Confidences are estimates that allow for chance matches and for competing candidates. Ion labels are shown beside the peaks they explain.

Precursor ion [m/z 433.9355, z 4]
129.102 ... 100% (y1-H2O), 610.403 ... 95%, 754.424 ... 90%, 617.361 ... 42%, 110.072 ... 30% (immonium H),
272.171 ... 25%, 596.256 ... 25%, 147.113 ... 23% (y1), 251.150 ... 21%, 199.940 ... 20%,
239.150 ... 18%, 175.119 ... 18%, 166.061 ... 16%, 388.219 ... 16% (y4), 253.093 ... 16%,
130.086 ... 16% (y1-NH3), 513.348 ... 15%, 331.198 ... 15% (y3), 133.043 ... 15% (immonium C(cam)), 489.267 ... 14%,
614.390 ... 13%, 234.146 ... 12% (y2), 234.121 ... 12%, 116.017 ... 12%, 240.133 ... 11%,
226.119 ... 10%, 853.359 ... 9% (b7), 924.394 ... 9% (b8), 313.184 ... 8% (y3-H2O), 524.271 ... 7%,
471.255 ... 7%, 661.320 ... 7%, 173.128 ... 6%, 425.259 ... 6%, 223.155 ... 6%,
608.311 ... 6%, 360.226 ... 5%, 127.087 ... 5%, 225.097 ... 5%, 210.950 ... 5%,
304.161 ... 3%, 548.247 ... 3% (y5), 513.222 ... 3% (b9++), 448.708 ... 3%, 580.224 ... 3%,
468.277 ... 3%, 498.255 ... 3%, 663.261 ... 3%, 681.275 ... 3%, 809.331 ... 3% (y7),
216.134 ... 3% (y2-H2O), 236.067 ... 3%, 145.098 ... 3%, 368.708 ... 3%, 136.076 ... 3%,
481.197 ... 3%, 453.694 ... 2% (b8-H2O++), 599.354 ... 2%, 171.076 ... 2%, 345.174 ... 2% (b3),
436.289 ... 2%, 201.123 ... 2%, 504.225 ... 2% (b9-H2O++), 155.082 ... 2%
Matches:
  TDKPC[Carbamidomethyl]NHATC[Carbamidomethyl]C[Carbamidomethyl]GPSK	0.99
Chemical formula: C67H109N23O25S3 | Calculated monoisotopic mass: 1731.7127 Da | Share of listed intensity explained: 32% | From protein: Zinc transporter 1 isoform X1 (LOC552634, A0A7M7MVT4) | Location: 354-368 | Taxon: Apis mellifera | Neutral mass: 1731.713 Da | Order not fixed by the main ion series: T1-K3, P4-H7

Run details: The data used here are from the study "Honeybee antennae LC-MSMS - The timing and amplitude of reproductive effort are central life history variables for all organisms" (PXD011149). The sample comes from Apis mellifera. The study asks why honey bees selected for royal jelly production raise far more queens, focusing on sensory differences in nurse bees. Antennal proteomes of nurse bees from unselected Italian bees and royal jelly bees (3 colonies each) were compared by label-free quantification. Peptides were generated by digestion with trypsin. The instrument was Q Exactive.